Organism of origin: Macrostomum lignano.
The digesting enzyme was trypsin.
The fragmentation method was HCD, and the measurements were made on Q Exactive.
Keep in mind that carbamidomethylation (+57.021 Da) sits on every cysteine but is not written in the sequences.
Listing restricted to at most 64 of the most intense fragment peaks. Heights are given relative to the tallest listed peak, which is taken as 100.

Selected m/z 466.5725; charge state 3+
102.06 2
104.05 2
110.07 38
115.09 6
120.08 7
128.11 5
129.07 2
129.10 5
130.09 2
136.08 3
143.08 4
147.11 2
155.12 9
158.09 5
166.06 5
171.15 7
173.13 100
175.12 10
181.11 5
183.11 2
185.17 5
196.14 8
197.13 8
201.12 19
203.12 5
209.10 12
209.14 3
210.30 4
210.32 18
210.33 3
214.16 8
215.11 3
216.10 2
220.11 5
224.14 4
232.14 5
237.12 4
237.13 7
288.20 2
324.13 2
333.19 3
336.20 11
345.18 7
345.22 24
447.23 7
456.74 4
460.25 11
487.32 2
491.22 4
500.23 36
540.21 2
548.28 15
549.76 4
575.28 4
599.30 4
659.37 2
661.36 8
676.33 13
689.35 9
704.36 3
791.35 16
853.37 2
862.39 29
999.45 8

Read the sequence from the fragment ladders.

Since the precursor at m/z 466.5725 has charge 3+, its neutral mass is 1396.696 Da.

y ladder, starting at 19.018 for water plus a proton, read from the C-terminus:
y1 175.12: +156.10 = R
y2 232.14: +57.02 = G
y3 345.22: +113.08 = L/I
y4 460.25: +115.03 = D
y5 575.28: +115.03 = D
y6 676.33: +101.05 = T
y7 791.35: +115.02 = D
y8 862.39: +71.04 = A
y9 999.45: +137.06 = H
Beyond the last y ion, up to the whole peptide (MH+): 398.25 = a gap that this step does not resolve

Together the steps give <gap 398.25>HADTDDLGR, with each open stretch written as its mass. Mass does not tell L from I, so L stands for either.

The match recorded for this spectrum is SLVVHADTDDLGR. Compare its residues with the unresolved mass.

SLVV weighs 398.253, for the gap of 398.25.
Peptide mass: 1396.695 Da (calculated).

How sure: confident
Peak assignments:
m/z 173.13: a2
m/z 110.07: imm H
m/z 500.23: y9++
m/z 862.39: y8
m/z 345.22: y3
m/z 201.12: b2
m/z 791.35: y7
m/z 676.33: y6
m/z 209.10: int HA
m/z 336.20: int VVH
m/z 460.25: y4
m/z 175.12: y1
m/z 999.45: y9
m/z 237.13: int VH
m/z 232.14: y2
m/z 158.09: y1-NH3
m/z 181.11: int HA-CO
m/z 491.22: y9-H2O++
m/z 599.30: y11++
m/z 549.76: y10++
m/z 575.28: y5
m/z 209.14: int VH-CO
m/z 215.11: y2-NH3
m/z 183.11: b2-H2O
m/z 324.13: int HAD